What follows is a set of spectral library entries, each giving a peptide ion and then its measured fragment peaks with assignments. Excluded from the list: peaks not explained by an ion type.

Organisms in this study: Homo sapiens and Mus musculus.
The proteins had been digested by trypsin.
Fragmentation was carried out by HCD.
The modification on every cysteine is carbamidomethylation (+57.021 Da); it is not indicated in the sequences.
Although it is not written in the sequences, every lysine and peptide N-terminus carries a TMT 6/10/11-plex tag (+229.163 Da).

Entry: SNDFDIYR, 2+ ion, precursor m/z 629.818
120.08	138	Imm-F
136.08	336	Imm-Y
175.12	607	y1
230.17	971	intact tag
317.20	108	b1
321.15	148	y2-NH3
338.18	80	y2
451.26	580	y3
492.17	71	internal-NDFD
546.27	427	b3
693.34	102	b4
713.36	301	y5
808.36	999	b5
921.45	146	b6
942.43	70	y7
Estimated confidence: high, 99%

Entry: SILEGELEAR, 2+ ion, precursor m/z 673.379
158.09	149	y1-NH3
175.12	596	y1
229.13	165	y2-NH3
230.17	835	intact tag
243.13	98	internal-LE
246.15	999	y2
289.21	116	a1
317.20	420	b1
402.29	125	a2
430.28	415	b2
488.28	291	y4
543.37	267	b3
664.37	171	prec-H2O(2+)
729.43	211	b5
830.47	125	a6
858.47	707	b6
916.47	248	y8
971.56	228	b7
1029.55	178	y9
1072.60	86	a8
1100.60	347	b8
Estimated confidence: high, 99%

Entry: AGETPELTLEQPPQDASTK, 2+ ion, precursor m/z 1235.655
227.10	51	internal-PE
230.17	440	intact tag
273.21	68	a1
301.21	118	b1
358.23	73	b2
376.27	193	y1
438.20	109	internal-PPQD
459.28	140	a3
477.32	136	y2
487.27	488	b3
560.32	181	a4
564.35	153	y3
588.32	451	b4
635.39	445	y4
750.42	124	y5
786.42	73	a6
814.41	318	b6
878.48	66	y6
899.51	60	a7
927.50	198	b7
975.53	208	y7
1010.53	59	b8-H2O
1028.54	255	b8
1054.57	82	y8-H2O
1072.58	999	y8
1123.62	63	b9-H2O
1141.63	99	b9
1183.61	119	y9-NH3
1226.65	65	prec-H2O(2+)
1242.68	72	a10
1270.67	260	b10
1329.68	46	y10
1398.73	268	b11
Estimated confidence: high, 99%

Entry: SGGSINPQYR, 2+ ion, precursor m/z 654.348
136.07	132	Imm-Y
158.09	121	y1-NH3
175.12	524	y1
226.12	362	internal-PQ
230.17	833	intact tag
289.21	120	a1
317.20	157	b1
321.16	177	y2-NH3
338.18	71	y2
389.18	89	internal-PQY
431.24	74	b3
518.28	452	b4
546.27	324	y4-NH3
563.29	316	y4
603.37	230	a5
613.35	74	b5-H2O
631.36	393	b5
645.34	220	prec-H2O(2+)
660.31	134	y5-NH3
677.34	79	y5
717.41	116	a6
745.40	999	b6
970.51	168	b8
991.49	207	y9
Estimated confidence: high, 99%